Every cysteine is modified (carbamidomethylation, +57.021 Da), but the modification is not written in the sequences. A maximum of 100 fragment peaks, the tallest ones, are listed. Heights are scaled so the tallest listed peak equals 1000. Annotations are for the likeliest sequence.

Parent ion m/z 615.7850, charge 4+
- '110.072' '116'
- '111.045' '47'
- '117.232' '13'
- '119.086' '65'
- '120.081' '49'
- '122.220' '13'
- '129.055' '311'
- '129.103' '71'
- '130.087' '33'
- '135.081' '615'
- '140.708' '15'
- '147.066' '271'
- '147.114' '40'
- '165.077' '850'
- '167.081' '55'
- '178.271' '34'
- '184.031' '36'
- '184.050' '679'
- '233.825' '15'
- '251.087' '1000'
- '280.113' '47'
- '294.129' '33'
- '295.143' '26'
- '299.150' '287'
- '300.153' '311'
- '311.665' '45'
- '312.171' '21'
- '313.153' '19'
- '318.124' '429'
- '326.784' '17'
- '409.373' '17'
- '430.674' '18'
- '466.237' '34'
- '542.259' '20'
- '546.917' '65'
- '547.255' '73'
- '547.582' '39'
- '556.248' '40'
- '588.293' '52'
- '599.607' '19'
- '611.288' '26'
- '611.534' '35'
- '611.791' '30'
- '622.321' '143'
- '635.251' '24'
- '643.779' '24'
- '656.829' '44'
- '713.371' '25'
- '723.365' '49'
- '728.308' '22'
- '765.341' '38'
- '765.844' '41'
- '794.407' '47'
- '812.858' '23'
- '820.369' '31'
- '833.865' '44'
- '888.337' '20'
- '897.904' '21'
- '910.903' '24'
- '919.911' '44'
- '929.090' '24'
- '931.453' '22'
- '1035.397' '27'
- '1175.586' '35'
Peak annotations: no ion series assigned
Peptide: none found
Precursor neutral mass: 2459.111 Da

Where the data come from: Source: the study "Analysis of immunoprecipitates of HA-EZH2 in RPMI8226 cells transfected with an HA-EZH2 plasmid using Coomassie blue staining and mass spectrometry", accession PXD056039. Origin (species): Homo sapiens. Sample conditions: strain: RPMI8226; material: myeloma cell line immunoprecipitate; genotype: transfected with HA-EZH2 plasmid; treatment: anti-HA immunoprecipitation (bait HA-EZH2); extract: anti-HA immunoprecipitate, SDS-PAGE gel band, trypsin digest. For digestion, trypsin was used. The spectra come from LTQ Orbitrap, and fragmentation was by HCD.